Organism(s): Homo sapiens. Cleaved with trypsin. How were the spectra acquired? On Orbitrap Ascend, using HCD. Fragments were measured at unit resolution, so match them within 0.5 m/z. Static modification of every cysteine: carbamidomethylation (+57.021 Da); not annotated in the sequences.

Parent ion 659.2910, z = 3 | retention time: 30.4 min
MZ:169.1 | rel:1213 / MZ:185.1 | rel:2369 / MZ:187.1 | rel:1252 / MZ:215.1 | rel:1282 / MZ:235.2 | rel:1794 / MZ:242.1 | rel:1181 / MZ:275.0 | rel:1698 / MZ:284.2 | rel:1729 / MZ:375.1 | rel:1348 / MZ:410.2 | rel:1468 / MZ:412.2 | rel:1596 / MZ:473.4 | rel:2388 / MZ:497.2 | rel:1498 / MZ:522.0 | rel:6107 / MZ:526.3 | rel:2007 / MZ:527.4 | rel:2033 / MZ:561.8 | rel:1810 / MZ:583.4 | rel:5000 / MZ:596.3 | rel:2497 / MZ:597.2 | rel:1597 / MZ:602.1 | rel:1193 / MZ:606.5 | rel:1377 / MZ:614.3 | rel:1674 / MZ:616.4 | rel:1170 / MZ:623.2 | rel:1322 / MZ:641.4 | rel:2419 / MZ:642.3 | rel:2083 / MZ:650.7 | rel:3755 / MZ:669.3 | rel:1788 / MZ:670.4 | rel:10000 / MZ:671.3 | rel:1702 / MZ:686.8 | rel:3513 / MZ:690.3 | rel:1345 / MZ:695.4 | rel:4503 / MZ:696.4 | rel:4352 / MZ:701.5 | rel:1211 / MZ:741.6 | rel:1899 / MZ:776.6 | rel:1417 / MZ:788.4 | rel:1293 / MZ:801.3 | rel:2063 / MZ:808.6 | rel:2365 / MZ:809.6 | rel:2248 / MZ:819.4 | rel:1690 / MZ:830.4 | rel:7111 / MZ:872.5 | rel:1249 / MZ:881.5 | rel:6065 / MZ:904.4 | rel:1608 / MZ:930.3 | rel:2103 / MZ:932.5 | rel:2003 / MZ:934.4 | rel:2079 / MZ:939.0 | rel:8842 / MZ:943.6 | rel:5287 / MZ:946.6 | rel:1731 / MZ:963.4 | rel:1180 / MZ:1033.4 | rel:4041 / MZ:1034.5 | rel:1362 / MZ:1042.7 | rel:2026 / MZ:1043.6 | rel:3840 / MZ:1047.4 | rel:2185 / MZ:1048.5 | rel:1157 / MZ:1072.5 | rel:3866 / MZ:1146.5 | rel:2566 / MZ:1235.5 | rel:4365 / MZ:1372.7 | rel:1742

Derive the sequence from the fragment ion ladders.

Precursor record: m/z 659.2910 | charge 3+ | neutral mass 1974.851 Da.

Beginning at water plus a proton (19.018), read the y ions from the C-terminus:
y 185.1: +166.1 = a gap, left open
y 284.2: +99.1 = V
y 412.2: +128.0 = K/Q
y 526.3: +114.1 = N
y 583.4: +57.1 = G
y 670.4: +87.0 = S
y 830.4: +160.0 = C(+57.02)
y 943.6: +113.2 = L/I
y 1072.5: +128.9 = E
y 1235.5: +163.0 = Y
y 1372.7: +137.2 = H
Last y ion to whole peptide (MH+): 603.2 = a gap, left open

b ladder from the N-terminus, baseline proton = 1.007:
b2 215.1: +214.1 = tentatively D + V, or L/I + T, order unknown
b3 375.1: +160.0 = C(+57.02)
b 904.4: +529.3 = a gap, left open
b 1033.4: +129.0 = E
b 1146.5: +113.1 = L/I

The complement of y 1372.7 lies 229.1 from b 375.1: tentatively D + N, or K/Q + T, order unknown

Combined: <gap 214.1>C<gap 229.1>HYELCSGN(K/Q)V<gap 166.1>. These steps give only the mass of each gap. Leu and Ile weigh the same, so both are written L.

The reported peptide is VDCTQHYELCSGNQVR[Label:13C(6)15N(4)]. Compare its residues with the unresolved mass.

VD accounts for the 214.1 gap (calc. 214.095).
TQ accounts for the 229.1 gap (calc. 229.106).
R[Label:13C(6)15N(4)] accounts for the 166.1 gap (calc. 166.109).
Peptide mass: 1974.855 Da (calculated).

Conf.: 99%
Assigned peaks:
mz,ion
185.1,y(1)
187.1,a(2)
215.1,b(2)
284.2,y(2)
375.1,b(3)
412.2,y(3)
526.3,y(4)
583.4,y(5)
670.4,y(6)
671.3,y(6) isotope
686.8,y(11)++
801.3,y(13)++
830.4,y(7)
872.5,y(14)-H2O++
881.5,y(14)++
904.4,b(7)
939.0,y(15)++
943.6,y(8)
1033.4,b(8)
1034.5,b(8) isotope
1072.5,y(9)
1146.5,b(9)
1235.5,y(10)
1372.7,y(11)